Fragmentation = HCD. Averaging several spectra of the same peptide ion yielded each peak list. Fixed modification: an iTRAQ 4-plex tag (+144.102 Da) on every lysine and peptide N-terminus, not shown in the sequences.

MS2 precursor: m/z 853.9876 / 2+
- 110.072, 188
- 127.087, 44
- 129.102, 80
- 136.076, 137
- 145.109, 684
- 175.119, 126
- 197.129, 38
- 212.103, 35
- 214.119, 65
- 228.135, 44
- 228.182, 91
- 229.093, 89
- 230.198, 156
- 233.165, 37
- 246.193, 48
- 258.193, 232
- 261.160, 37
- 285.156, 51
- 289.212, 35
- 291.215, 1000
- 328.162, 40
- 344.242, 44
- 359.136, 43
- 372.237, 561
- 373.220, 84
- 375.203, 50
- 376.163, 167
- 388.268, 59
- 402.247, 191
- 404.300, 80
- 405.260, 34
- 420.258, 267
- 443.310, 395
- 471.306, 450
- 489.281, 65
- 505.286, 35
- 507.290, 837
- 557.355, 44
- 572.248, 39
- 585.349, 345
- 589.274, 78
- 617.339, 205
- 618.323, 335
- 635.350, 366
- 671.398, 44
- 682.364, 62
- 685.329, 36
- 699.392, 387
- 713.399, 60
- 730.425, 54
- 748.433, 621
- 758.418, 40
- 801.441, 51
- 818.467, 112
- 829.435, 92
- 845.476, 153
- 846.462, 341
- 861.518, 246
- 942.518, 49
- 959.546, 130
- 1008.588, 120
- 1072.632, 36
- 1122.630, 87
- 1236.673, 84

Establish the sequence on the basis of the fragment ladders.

The 2+ precursor at m/z 853.9876 corresponds to a neutral mass of 1705.961 Da.

y series | from C-terminus | start H2O + H+ (19.018):
y1 291.215: +272.197 = K(+144.10)
y2 420.258: +129.043 = E
y3 507.290: +87.032 = S
y4 635.350: +128.060 = Q
y5 748.433: +113.083 = L/I
y6 861.518: +113.085 = L/I
y7 1008.588: +147.070 = F
y8 1122.630: +114.042 = N
y9 1236.673: +114.043 = N
Last y ion to MH+: 470.29 = a gap, left open

The b-ion series, read from the N-terminus, with a start of 1.007 (one proton):
b1 258.193: +257.186 = L/I with the terminal +144.10
b2 372.237: +114.044 = N
b3 471.306: +99.069 = V
b4 585.349: +114.043 = N
b5 699.392: +114.043 = N
b6 846.462: +147.070 = F
b7 959.546: +113.084 = L/I
b8 1072.632: +113.086 = L/I

The matched peptide reads INVNNFILQSEK and has a calculated mass of 1705.961 Da. The masses do not tell L from I, so that choice is not read from the ladders.

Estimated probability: 0.99
Fragment matches:
- 291.215: y(1)
- 507.290: y(3)
- 145.109: cleaved tag
- 748.433: y(5)
- 372.237: b(2)
- 471.306: b(3)
- 443.310: a(3)
- 699.392: b(5)
- 635.350: y(4)
- 585.349: b(4)
- 846.462: b(6)
- 618.323: y(4)-NH3
- 420.258: y(2)
- 861.518: y(6)
- 258.193: b(1)
- 617.339: y(4)-H2O
- 402.247: y(2)-H2O
- 376.163: NNF internal
- 230.198: a(1)
- 845.476: parent-NH3^2+
- 959.546: b(7)
- 1008.588: y(7)
- 818.467: a(6)
- 829.435: b(6)-NH3
- 229.093: NN internal
- 1122.630: y(8)
- 1236.673: y(9)
- 489.281: y(3)-H2O
- 214.119: NV internal
- 682.364: b(5)-NH3
- 730.425: y(5)-H2O
- 375.203: NFI internal
- 942.518: b(7)-NH3
- 344.242: a(2)
- 557.355: a(4)
- 671.398: a(5)
- 328.162: NVN internal
- 233.165: FI-CO internal
- 261.160: FI internal
- 1072.632: b(8)